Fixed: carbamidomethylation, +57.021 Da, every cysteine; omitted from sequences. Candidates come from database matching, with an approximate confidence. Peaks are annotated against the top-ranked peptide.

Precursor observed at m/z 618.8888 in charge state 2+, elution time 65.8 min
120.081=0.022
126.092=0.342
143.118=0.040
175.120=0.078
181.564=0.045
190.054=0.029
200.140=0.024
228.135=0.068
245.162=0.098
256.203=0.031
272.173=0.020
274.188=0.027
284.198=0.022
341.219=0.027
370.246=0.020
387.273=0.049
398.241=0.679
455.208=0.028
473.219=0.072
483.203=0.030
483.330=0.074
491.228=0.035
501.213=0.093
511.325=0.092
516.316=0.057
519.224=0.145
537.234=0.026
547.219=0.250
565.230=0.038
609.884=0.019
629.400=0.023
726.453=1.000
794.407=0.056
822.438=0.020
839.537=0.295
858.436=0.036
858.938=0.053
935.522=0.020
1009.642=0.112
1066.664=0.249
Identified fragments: 175.120 y1 +R; 274.188 y2 +V; 387.273 y3 +L; 516.316 y4 +E; 629.400 y5 +I; 726.453 y6 +P; 839.537 y7 +L; 1009.642 y8 +K(+42.01); 1066.664 y9 +G; 228.135 b2 +K(+42.01)G; 398.241 b3 +K(+42.01); 511.325 b4 +L; 143.118 a1; 200.140 a2; 370.246 a3; 483.330 a4; 609.884 precursor-18(2+); 256.203 K(+42.01)L-28 internal; 284.198 K(+42.01)L internal; 341.219 GK(+42.01)L internal; 126.092 immonium K(ac)-17
ID: K(+42.01)GK(+42.01)LPIELVR
How sure: 0.90
Modified residues: acetylation on K1 and acetylation on K3 | Chemical formula: C57H101N15O15 | Share of listed intensity explained: 75% | Backbone bonds with an ion: 9 of 9 | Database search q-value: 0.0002 | Protein match: Oxysterol-binding protein homolog 1 (SWH1, P35845) | Protein positions: 229-238 | Organism: Saccharomyces cerevisiae

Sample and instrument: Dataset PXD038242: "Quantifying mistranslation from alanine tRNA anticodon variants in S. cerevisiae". The biological material was derived from Saccharomyces cerevisiae. Conditions of this sample: material: cells; medium: medium lacking leucine and uracil. The peptides come from proteins digested with trypsin. MS/MS on Orbitrap Eclipse, fragmentation by HCD.